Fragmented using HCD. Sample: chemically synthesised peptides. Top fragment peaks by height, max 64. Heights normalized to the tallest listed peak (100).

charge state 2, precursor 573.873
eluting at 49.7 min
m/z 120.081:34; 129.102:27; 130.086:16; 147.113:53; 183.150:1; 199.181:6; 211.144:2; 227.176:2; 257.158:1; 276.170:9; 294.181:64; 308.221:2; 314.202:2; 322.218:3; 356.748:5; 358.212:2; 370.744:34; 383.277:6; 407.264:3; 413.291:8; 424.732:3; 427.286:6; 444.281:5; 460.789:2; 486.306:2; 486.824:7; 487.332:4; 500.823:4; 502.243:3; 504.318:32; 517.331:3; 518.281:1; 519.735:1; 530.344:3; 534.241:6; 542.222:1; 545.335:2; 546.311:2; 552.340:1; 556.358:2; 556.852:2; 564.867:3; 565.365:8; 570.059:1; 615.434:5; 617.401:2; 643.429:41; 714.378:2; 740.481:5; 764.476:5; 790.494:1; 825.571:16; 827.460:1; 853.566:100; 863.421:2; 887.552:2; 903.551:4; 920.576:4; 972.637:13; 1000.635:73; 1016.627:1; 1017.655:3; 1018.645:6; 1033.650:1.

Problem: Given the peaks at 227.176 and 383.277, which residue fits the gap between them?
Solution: The difference is 156.101, which corresponds to arginine (R), residue mass 156.101.

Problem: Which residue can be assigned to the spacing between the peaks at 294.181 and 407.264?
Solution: Subtraction gives 113.083, which matches the residue mass of leucine or isoleucine (L/I) (113.084).

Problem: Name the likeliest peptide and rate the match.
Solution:
1. IIRFLPLFK: 99%

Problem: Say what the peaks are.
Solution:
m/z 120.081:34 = F immonium; 129.102:27 = y1-H2O; 130.086:16 = y1-NH3; 147.113:53 = y1; 183.150:1 = internal-LP-CO; 199.181:6 = a2; 211.144:2 = internal-LP; 227.176:2 = b2; 257.158:1 = unassigned; 276.170:9 = y2-H2O; 294.181:64 = y2; 308.221:2 = unassigned; 314.202:2 = unassigned; 322.218:3 = b5^2; 356.748:5 = unassigned; 358.212:2 = internal-FLP; 370.744:34 = b6^2; 383.277:6 = b3; 407.264:3 = y3; 413.291:8 = unassigned; 424.732:3 = unassigned; 427.286:6 = b7^2; 444.281:5 = unassigned; 460.789:2 = y7^2; 486.306:2 = y4-H2O; 486.824:7 = unassigned; 487.332:4 = unassigned; 500.823:4 = b8^2; 502.243:3 = unassigned; 504.318:32 = y4; 517.331:3 = y8^2; 518.281:1 = unassigned; 519.735:1 = unassigned; 530.344:3 = b4; 534.241:6 = unassigned; 542.222:1 = unassigned; 545.335:2 = unassigned; 546.311:2 = unassigned; 552.340:1 = unassigned; 556.358:2 = unassigned; 556.852:2 = unassigned; 564.867:3 = precursor-H2O^2; 565.365:8 = precursor-NH3^2; 570.059:1 = unassigned; 615.434:5 = a5; 617.401:2 = y5; 643.429:41 = b5; 714.378:2 = unassigned; 740.481:5 = b6; 764.476:5 = y6; 790.494:1 = unassigned; 825.571:16 = a7; 827.460:1 = unassigned; 853.566:100 = b7; 863.421:2 = unassigned; 887.552:2 = unassigned; 903.551:4 = y7-NH3; 920.576:4 = y7; 972.637:13 = a8; 1000.635:73 = b8; 1016.627:1 = y8-NH3; 1017.655:3 = unassigned; 1018.645:6 = unassigned; 1033.650:1 = y8.

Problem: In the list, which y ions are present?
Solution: y1, y2, y3, y4, y5, y6, y7 and y8.

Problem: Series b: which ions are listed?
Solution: b2, b3, b4, b5, b6, b7 and b8.

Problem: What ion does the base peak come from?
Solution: Peak at m/z 853.566, assigned b7: the first 7 residues (IIRFLPL), charge 1+.

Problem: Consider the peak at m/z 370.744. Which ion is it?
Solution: m/z 370.744 is labelled b6^2, which refers to the first 6 residues (IIRFLP), charge 2+.